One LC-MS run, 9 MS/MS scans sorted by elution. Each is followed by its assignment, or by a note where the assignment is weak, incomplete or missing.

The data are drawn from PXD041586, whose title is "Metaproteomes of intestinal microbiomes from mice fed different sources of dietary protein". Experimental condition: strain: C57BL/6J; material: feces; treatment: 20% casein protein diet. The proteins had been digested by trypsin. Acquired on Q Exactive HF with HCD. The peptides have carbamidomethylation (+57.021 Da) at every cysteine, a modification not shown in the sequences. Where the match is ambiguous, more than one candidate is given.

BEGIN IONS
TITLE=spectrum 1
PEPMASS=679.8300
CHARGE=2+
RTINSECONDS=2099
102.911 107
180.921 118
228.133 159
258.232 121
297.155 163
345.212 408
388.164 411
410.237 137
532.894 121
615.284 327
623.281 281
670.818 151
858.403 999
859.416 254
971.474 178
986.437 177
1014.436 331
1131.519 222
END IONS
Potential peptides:
1) INCIPEQHPTK and a sodium ion in place of a proton (+21.982 Da), position not fixed by the fragments (0.90)
Labelled peaks: y3 = 345.212; y7 = 858.403; y8 = 971.474; y9 = 1131.519; y10++ = 623.281; b2 = 228.133; b3 = 388.164; b8 = 1014.436; y5-NH3++ = 297.155; a8 = 986.437; p-H2O++ = 670.818

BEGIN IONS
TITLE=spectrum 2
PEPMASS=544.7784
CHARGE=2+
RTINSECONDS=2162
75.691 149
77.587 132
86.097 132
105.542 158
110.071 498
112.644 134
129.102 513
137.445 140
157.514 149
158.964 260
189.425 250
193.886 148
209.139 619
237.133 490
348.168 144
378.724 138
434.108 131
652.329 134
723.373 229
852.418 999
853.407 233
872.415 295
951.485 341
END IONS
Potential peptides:
1) HVEAGLYGSR (0.90)
Modified residues: none; Calculated monoisotopic mass: 1087.5411 Da; Matched intensity: 56%; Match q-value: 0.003
Labelled peaks: y6 = 652.329; y7 = 723.373; y8 = 852.418; y9 = 951.485; b2 = 237.133; b3-H2O = 348.168; a2 = 209.139; imm. L/I = 86.097; imm. H = 110.071

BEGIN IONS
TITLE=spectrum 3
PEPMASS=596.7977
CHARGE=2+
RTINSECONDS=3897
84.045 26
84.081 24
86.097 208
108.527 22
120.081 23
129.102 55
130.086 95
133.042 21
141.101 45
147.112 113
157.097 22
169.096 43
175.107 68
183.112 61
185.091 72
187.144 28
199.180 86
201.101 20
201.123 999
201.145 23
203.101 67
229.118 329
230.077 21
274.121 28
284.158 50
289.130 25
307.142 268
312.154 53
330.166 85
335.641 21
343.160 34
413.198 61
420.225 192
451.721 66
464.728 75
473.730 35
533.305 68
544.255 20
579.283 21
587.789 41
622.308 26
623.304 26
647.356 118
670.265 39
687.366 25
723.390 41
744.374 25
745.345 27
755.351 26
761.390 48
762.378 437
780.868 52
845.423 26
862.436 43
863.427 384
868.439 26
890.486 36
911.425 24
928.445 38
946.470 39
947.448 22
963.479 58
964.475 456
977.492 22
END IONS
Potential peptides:
1) DLTTN[+0.9840]NILCK (0.95)
Modified residues: deamidation on N5; Calculated monoisotopic mass: 1191.5805 Da; Matched intensity: 80%; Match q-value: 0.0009
Labelled peaks: y1 = 147.112; y2 = 307.142; y3 = 420.225; y4 = 533.305; y5 = 647.356; y6 = 762.378; y7 = 863.427; y8 = 964.475; b2 = 229.118; b3 = 330.166; y1-H2O = 129.102; y1-NH3 = 130.086; y2-H2O = 289.130; y6-NH3 = 745.345; y7-H2O = 845.423; y8-H2O = 946.470; y8-NH3 = 947.448; y8-H2O++ = 473.730; b3-H2O = 312.154; b4-H2O = 413.198; b7-H2O = 755.351; b8-H2O = 868.439; a2 = 201.123; p-H2O++ = 587.789; internal TT-CO = 175.107; internal TT-H2O = 185.091; internal TT = 203.101; internal N[+0.9840]N = 230.077; internal LC = 274.121; internal N[+0.9840]NI = 343.160; imm. K-NH3 = 84.081; imm. L/I = 86.097; imm. C(cam) = 133.042

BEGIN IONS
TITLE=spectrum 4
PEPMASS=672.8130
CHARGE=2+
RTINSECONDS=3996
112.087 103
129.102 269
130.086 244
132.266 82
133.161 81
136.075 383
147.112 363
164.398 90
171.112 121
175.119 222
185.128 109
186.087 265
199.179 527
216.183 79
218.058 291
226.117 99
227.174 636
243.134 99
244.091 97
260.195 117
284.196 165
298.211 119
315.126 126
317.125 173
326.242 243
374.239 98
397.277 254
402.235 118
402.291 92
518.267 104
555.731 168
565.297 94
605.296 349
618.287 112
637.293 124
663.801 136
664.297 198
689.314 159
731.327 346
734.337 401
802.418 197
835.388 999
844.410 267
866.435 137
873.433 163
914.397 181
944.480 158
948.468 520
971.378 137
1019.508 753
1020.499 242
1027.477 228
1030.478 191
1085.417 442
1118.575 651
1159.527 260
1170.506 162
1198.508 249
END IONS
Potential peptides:
1) ANEWLGYDNIK + a sodium ion in place of a proton (+21.982 Da) (site open) (0.90)
Labelled peaks: y1 = 147.112; y2 = 260.195; y3 = 374.239; y6 = 731.327; y7 = 844.410; y8 = 1030.478; y9 = 1159.527; y10++ = 637.293; b2 = 186.087; b3 = 315.126; b8 = 971.378; b9 = 1085.417; b10 = 1198.508; y1-H2O = 129.102; y1-NH3 = 130.086; a10 = 1170.506; p-H2O++ = 663.801; p-NH3++ = 664.297; imm. Y = 136.075

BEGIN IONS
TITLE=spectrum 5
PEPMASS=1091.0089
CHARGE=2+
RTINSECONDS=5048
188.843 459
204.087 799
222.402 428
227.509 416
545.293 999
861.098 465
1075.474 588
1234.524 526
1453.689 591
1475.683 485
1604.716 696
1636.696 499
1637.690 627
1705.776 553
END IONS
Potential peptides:
1) ALYQTEAFTADFQQPTEAK plus a sodium ion in place of a proton (+21.982 Da), site not determined (0.40)
2) other (0.60)
Labelled peaks: y5 = 545.293; y13 = 1453.689; y14 = 1604.716; y15 = 1705.776; b14 = 1636.696; b14 isotope = 1637.690

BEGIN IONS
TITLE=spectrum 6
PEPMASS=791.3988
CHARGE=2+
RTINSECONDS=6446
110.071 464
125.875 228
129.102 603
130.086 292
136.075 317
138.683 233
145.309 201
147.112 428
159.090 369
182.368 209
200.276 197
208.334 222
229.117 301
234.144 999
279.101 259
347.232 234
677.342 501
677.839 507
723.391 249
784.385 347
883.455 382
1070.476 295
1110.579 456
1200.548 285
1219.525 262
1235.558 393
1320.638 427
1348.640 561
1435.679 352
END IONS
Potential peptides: unknown

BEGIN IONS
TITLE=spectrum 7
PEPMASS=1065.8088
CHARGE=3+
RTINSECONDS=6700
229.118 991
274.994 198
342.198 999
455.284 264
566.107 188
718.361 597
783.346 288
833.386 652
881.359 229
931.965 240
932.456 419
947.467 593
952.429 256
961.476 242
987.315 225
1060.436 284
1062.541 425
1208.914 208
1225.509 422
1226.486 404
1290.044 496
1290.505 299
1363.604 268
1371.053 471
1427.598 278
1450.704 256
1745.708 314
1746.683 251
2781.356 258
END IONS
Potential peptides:
1) VEILYQGSWGTVCDDSWDTKDANVVCR and a sodium ion in place of a proton (+21.982 Da), position not fixed by the fragments (0.40)
2) other (0.60)
Labelled peaks: y6 = 718.361; y7 = 833.386; y8 = 961.476; y9 = 1062.541; y13++ = 783.346; y18++ = 1060.436; y21++ = 1225.509; y23++ = 1371.053; y24++ = 1427.598; b2 = 229.118; b3 = 342.198; b4 = 455.284; b15 = 1745.708

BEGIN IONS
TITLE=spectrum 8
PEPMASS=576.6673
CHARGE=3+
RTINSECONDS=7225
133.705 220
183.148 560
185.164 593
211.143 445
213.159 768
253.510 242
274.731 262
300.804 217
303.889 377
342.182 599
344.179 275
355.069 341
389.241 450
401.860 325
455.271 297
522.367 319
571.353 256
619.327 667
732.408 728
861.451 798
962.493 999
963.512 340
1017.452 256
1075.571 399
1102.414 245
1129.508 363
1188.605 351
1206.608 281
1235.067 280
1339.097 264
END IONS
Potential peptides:
1) VLIVPQNFVVAARSQS (0.30)
2) other (0.70)
Labelled peaks: y6 = 619.327; y11 = 1206.608; b2 = 213.159; b5 = 522.367; y11-H2O = 1188.605; a2 = 185.164

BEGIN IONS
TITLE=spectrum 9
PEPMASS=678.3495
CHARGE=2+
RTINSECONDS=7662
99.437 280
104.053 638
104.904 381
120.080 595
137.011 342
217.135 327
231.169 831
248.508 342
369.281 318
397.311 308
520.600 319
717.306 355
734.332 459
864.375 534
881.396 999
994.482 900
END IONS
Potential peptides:
1) QLSFEEFIMLV (0.85)
2) other (0.15)
Modified residues: none; Calculated monoisotopic mass: 1354.6843 Da; Matched intensity: 67%; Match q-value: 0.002
Labelled peaks: y2 = 231.169; b6 = 734.332; b7 = 881.396; b8 = 994.482; b6-NH3 = 717.306; b7-NH3 = 864.375; imm. M = 104.053; imm. F = 120.080